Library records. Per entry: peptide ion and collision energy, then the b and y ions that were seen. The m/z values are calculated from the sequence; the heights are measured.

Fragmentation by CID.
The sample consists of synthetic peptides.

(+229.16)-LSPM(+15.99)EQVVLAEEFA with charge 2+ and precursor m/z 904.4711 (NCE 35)
343.254	121	b1
366.166	30	y3
430.286	61	b2
495.209	242	y4
566.246	242	y5
674.374	91	b4
679.330	424	y6
778.398	363	y7
803.417	212	b5
877.467	272	y8
931.476	121	b6
1005.525	61	y9
1030.544	484	b7
1129.612	999	b8
1242.697	878	b9
1281.603	61	y11
1313.734	636	b10
1378.656	61	y12
1442.776	91	b11
1465.688	212	y13

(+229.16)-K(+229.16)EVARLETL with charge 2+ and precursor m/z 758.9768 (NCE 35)
443.792	40	b4^2
521.842	180	b5^2
578.384	90	b6^2
587.428	130	b1
631.377	20	y5
642.906	509	b7^2
693.429	230	b8^2
702.414	999	y6
716.471	140	b2
801.483	150	y7
815.539	40	b3
886.576	40	b4
930.525	80	y8
1284.804	20	b7

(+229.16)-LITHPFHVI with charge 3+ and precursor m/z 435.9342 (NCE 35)
132.102	20	y1
231.170	40	y2
306.679	120	y5^2
343.254	20	b1
347.726	180	b4^2
368.229	20	y3
375.208	30	y6^2
456.338	20	b2
469.787	30	b6^2
482.274	20	y8^2
515.298	10	y4
538.316	999	b7^2
557.386	110	b3
587.850	400	b8^2
612.350	170	y5
694.445	70	b4
938.566	10	b6

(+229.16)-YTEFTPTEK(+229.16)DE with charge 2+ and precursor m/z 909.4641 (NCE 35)
393.234	110	b1
474.248	20	y6^2
494.281	60	b2
620.345	180	y3
623.324	290	b3
749.388	40	y4
770.392	250	b4
778.424	240	b9^2
835.938	999	b10^2
850.436	40	y5
871.440	370	b5
947.488	509	y6
1048.536	210	y7
1069.540	20	b7
1195.604	210	y8
1198.583	80	b8
1324.647	70	y9
1425.695	130	y10

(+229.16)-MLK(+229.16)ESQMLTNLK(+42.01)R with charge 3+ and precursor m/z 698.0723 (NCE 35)
345.224	50	y2
361.211	170	b1
416.280	230	b3^2
458.309	70	y3
459.266	30	y7^2
474.295	110	b2
480.801	789	b4^2
523.295	30	y8^2
524.317	360	b5^2
566.811	20	y9^2
572.352	170	y4
588.347	729	b6^2
631.332	30	y10^2
653.867	569	b7^2
673.399	500	y5
710.409	559	b8^2
760.933	370	b9^2
786.483	400	y6
809.961	420	y11^2
817.954	999	b10^2
831.553	30	b3
866.503	679	y12^2
874.496	779	b11^2
917.524	370	y7
959.549	739	b12^2
960.595	519	b4
1045.582	170	y8
1047.627	60	b5
1132.614	300	y9
1175.686	40	b6
1261.657	110	y10
1306.726	20	b7
1419.810	20	b8
1520.858	10	b9
1747.985	20	b11

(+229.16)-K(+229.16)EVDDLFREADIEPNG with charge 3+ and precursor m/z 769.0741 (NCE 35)
287.135	70	y3
358.739	10	b2^2
465.787	70	b4^2
523.300	100	b5^2
579.842	340	b6^2
587.428	20	b1
630.815	40	y11^2
653.376	10	b7^2
731.427	250	b8^2
795.948	10	b9^2
831.467	40	b10^2
844.368	10	y8
888.980	250	b11^2
930.566	30	b4
945.522	160	b12^2
1010.044	999	b13^2
1045.593	30	b5
1260.622	20	y11

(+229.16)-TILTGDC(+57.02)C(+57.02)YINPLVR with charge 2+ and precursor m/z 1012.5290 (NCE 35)
331.218	160	b1
444.302	320	b2
484.324	180	y4
557.386	420	b3
598.367	180	y5
658.434	220	b4
711.451	90	y6
715.455	80	b5
734.340	20	y12^2
830.482	849	b6
847.424	10	y14^2
874.515	100	y7
990.513	320	b7
1034.545	110	y8
1150.543	110	b8
1194.576	999	y9
1309.603	110	y10
1313.607	150	b9
1366.624	460	y11
1426.691	210	b10
1467.672	559	y12
1540.734	250	b11
1580.756	320	y13
1693.840	150	y14
1750.871	40	b13
1849.939	90	b14

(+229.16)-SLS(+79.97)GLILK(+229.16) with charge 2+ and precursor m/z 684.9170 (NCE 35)
317.202	120	b1
358.268	20	y4^2
376.276	559	y1
386.778	10	y5^2
430.286	140	b2
470.278	20	y6^2
489.360	539	y2
526.820	40	y7^2
597.285	60	b3
602.444	420	y3
654.306	130	b4
715.528	50	y4
767.390	230	b5
772.549	999	y5
880.474	250	b6
939.548	110	y6
993.558	240	b7
1052.632	10	y7